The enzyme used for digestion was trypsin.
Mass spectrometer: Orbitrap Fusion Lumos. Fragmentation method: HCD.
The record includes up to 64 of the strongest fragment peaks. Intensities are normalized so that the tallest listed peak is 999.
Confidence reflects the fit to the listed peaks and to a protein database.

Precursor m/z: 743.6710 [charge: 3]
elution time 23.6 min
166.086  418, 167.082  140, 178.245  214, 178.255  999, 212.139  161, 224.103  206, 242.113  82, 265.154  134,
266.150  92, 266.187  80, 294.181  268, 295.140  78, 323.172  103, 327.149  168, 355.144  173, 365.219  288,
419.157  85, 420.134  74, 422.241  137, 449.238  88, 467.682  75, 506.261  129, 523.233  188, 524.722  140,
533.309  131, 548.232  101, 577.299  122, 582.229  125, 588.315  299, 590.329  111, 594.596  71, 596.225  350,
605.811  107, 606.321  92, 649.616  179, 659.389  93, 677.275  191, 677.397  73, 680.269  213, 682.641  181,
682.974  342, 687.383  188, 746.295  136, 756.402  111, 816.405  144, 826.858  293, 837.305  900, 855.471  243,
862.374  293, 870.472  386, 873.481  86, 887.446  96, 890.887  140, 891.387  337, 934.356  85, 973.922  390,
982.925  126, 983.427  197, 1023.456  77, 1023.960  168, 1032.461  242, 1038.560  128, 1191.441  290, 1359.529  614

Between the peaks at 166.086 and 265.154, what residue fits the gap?
A difference of 99.068 is observed; it matches valine (V), residue mass 99.068.

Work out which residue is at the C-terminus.
F, phenylalanine.

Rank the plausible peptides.
KC[+57.0215]C[+57.0215]VEC[+57.0215]PPC[+57.0215]PAPPVAGPSVF
ID confidence: 0.99

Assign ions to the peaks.
166.09 y1
224.10 internal-GPS-H2O
242.11 internal-GPS
265.15 y2
266.15 internal-PAP
294.18 internal-PPV
355.14 internal-C[+57.0215]PP
365.22 internal-APPV
419.16 b6++
420.13 internal-C[+57.0215]C[+57.0215]V
422.24 internal-PPVAG
449.24 y4
467.68 b7++
506.26 y5
523.23 internal-PPC[+57.0215]PA
533.31 internal-PAPPVA
548.23 b4
577.30 y6
596.23 b9++
677.28 b5
680.27 b11++
826.86 b14++
837.31 b6
862.37 b15++
870.47 y9
890.89 b16++
934.36 b7
973.92 b18-H2O++
982.93 b18++
983.43 b18++ isotope
1023.46 b19-H2O++
1023.96 b19-H2O++ isotope
1032.46 b19++
1038.56 y11
1191.44 b9
1359.53 b11

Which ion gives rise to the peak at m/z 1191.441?
Ion: b9. m/z: 1191.441. Corresponds to the first 9 residues (KCCVECPPC), charge 1+.

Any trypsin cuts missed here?
The missed-cleavage count is 1, with no cut after K1.

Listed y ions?
y1, y2, y4, y5, y6, y9 and y11.